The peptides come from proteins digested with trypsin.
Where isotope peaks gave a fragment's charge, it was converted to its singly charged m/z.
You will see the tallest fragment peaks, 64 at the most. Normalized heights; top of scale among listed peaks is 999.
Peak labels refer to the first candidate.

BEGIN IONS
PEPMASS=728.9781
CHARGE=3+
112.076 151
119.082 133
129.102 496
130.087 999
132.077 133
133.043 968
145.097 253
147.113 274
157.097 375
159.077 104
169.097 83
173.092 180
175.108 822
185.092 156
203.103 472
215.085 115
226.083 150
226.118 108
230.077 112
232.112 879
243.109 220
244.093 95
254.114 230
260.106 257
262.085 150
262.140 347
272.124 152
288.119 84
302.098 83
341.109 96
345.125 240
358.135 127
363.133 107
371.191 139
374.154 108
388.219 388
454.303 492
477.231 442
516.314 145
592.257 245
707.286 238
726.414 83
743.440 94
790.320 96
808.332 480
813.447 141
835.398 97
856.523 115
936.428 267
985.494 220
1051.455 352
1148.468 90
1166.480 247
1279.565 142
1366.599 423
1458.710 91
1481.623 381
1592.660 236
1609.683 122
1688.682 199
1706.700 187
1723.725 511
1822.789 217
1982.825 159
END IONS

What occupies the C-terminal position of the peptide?
Lysine, i.e. K.

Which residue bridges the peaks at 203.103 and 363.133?
Between the peaks lies a gap of 160.030, matching cysteine (C) with carbamidomethylation, for which the residue mass is 160.031.

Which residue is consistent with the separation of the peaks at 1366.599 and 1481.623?
The gap amounts to 115.024; the matching residue is aspartate (D) at residue mass 115.027.

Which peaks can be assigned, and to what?
147.113 -> y_1 +K; 262.140 -> y_2 +D; 477.231 -> y_4 +SQ; 592.257 -> y_5 +D; 707.286 -> y_6 +D; 808.332 -> y_7 +T; 936.428 -> y_8 +K; 1051.455 -> y_9 +D; 1166.480 -> y_10 +D; 1279.565 -> y_11 +L; 1366.599 -> y_12 +S; 1481.623 -> y_13 +D; 1609.683 -> y_14 +Q; 1723.725 -> y_15 +N; 1822.789 -> y_16 +V; 1982.825 -> y_17 +C[Carbamidomethyl]; 203.103 -> b_2 +TT; 363.133 -> b_3 +C[Carbamidomethyl]; 129.102 -> y_1-H2O; 130.087 -> y_1-NH3; 288.119 -> y_5-NH3^2; 790.320 -> y_7-H2O; 1148.468 -> y_10-H2O; 1592.660 -> y_14-NH3; 1706.700 -> y_15-NH3; 185.092 -> b_2-H2O; 345.125 -> b_3-H2O; 175.108 -> a_2; 232.112 -> int C[Carbamidomethyl]V-CO; 243.109 -> int NQ; 244.093 -> int QD; 260.106 -> int C[Carbamidomethyl]V; 262.085 -> int TC[Carbamidomethyl]; 358.135 -> int NQD; 133.043 -> immonium C(cam)

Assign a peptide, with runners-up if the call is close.
TTC[Carbamidomethyl]VNQDSLDDKTDDSQDK
Estimated confidence: near certain

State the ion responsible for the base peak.
Ion: y_1-NH3. m/z: 130.087. Corresponds to the last residue (K), charge 1+ after loss of ammonia.

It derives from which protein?
LOW QUALITY PROTEIN: uncharacterized protein LOC118282030 (LOC118282030, A0A9R0F1Y5, Spodoptera frugiperda), residues 1350 to 1368; it is shared, with other genes numbering 2.

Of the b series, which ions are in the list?
b2 and b3.

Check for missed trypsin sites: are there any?
Uncut after K12; total 1.